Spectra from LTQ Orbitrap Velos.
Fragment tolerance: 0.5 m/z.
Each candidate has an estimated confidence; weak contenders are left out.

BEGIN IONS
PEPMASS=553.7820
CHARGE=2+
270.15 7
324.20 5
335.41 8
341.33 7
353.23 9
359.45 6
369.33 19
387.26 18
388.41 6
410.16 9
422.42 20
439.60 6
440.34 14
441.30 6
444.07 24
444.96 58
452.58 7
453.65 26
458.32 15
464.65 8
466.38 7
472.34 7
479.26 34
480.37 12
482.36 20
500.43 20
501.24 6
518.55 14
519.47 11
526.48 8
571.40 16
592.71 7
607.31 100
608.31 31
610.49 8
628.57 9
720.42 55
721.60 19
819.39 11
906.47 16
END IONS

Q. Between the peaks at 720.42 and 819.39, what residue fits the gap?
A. The two peaks differ by 98.97; this matches valine (V), residue mass 99.07.

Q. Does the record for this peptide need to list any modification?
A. Yes, this peptide carries carbamidomethylation on C9.

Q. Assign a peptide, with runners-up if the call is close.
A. LSSVAINSC(+57.02)R, probability 0.99

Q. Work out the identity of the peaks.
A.
m/z 444.96: y8-H2O(2+)
m/z 720.42: y6
m/z 422.42: y3
m/z 721.60: y6 isotope
m/z 369.33: b4-H2O
m/z 387.26: b4
m/z 571.40: b6
m/z 906.47: y8
m/z 458.32: b5
m/z 440.34: b5-H2O
m/z 819.39: y7
m/z 410.16: y7(2+)
m/z 270.15: b3-H2O
m/z 388.41: b4 isotope

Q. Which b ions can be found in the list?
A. b4, b5 and b6.

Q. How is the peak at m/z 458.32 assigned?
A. The peak at m/z 458.32 is b5: the first 5 residues (LSSVA), charge 1+.